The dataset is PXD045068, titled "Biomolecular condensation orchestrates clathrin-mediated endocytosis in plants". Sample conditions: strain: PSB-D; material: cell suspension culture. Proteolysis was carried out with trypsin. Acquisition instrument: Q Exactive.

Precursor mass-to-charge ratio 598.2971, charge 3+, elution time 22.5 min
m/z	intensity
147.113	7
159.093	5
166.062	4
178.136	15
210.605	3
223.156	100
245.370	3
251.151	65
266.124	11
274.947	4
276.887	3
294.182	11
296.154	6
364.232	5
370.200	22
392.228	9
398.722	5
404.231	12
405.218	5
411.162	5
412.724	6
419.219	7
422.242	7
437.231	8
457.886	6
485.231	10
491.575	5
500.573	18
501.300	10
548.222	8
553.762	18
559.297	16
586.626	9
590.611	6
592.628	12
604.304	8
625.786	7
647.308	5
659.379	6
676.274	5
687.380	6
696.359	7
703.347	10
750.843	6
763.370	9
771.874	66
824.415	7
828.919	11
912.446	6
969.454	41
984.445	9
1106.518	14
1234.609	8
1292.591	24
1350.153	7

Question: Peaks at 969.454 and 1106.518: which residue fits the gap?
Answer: The step is 137.064; histidine (H) has residue mass 137.059 and matches it.

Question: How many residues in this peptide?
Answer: Peptide length = 14 residues.

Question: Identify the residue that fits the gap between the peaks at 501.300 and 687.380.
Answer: The gap comes to 186.080. The residue that fits is tryptophan (W), residue mass 186.079.

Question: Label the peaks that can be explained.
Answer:
- 147.113: y1
- 159.093: imm. W
- 223.156: a2
- 251.151: b2
- 266.124: internal HQ
- 294.182: y2
- 370.200: b3-H2O
- 404.231: y3-H2O
- 405.218: y3-NH3
- 411.162: internal HGSE
- 412.724: b6(2+)
- 422.242: y3
- 437.231: internal HIW
- 485.231: y8(2+)
- 501.300: b4
- 553.762: y9(2+)
- 559.297: y4
- 592.628: parent-NH3(3+)
- 659.379: a5
- 687.380: b5
- 696.359: y5
- 703.347: y11(2+)
- 763.370: y12-NH3(2+)
- 771.874: y12(2+)
- 912.446: y7
- 969.454: y8
- 1106.518: y9
- 1234.609: b10
- 1292.591: y10

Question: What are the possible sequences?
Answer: HIHIWHGSEHHQFK, 99%